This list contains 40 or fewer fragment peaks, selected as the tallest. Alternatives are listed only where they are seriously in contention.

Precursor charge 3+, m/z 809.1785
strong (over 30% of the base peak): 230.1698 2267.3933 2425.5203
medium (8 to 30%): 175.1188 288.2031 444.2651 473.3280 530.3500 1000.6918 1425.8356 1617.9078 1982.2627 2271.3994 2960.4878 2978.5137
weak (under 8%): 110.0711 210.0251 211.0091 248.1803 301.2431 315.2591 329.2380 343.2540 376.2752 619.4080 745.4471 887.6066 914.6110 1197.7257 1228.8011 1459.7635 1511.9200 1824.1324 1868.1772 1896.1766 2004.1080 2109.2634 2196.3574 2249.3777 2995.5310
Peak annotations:
ion	m/z
cleaved tag	230.1698
a1+	301.2431
b1+	329.2380
y1+	376.2752
b2+	444.2651
y2+	473.3280
y3+	530.3500
y4+	887.6066
b4+	914.6110
y5+	1000.6918
b7+	1197.7257
y7+	1228.8011
b9+	1425.8356
y10+	1511.9200
a11+	1868.1772
b11+	1896.1766
y12+	1982.2627
precursor+	2425.5203
Call: (+229.16)-VDLK(+229.16)GPEIDIK(+229.16)GPK(+229.16)
Posterior probability: 99%
Modifications: a TMT 6/10/11-plex tag on the N-terminus, a TMT 6/10/11-plex tag on K4, a TMT 6/10/11-plex tag on K11 and a TMT 6/10/11-plex tag on K14 | Theoretical neutral mass: 2424.5127 Da | Mass error: +0.4 ppm | Bonds covered: 9 of 13 | Protein's organism: Homo sapiens | Residues the ladder does not order: L3-K4, G5-E7, I8-D9

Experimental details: This sample is of Homo sapiens origin. Conditions of this sample: material: esophageal biopsy; multiplexed: Barrett's esophagus, paired adjacent normal and non-Barrett's control biopsies. The digest was prepared with trypsin. Run on Q Exactive HF-X. Multiply charged fragments may be listed at their singly charged m/z, since the data were charge-deconvoluted.